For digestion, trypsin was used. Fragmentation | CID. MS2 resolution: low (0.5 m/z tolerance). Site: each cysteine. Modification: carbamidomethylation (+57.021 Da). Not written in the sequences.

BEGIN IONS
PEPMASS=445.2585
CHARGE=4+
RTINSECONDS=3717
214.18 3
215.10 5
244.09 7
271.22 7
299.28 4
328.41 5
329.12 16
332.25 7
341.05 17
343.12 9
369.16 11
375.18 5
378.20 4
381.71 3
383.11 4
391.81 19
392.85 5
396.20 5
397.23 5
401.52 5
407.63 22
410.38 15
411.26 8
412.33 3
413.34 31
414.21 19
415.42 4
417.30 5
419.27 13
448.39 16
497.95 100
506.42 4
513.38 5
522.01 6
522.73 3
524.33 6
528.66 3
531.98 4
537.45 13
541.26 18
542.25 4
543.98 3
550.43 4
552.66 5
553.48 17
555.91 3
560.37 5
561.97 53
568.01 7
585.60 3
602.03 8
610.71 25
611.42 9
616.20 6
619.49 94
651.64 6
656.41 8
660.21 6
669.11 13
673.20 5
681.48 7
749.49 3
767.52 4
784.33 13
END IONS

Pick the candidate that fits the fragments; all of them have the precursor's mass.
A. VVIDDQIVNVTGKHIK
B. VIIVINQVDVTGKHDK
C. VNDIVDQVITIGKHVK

Select C (VNDIVDQVITIGKHVK). b and y ions that find a matching peak: 9 for A, 7 for B and 21 for C.

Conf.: 0.99
Marked peaks: 681.48 is y6 | 391.81 is y7++ | 448.39 is y8++ | 497.95 is y9++ | 561.97 is y10++ | 619.49 is y11++ | 413.34 is y11+++ | 669.11 is y12++ | 214.18 is b2 | 329.12 is b3 | 541.26 is b5 | 656.41 is b6 | 784.33 is b7 | 542.25 is b5 13C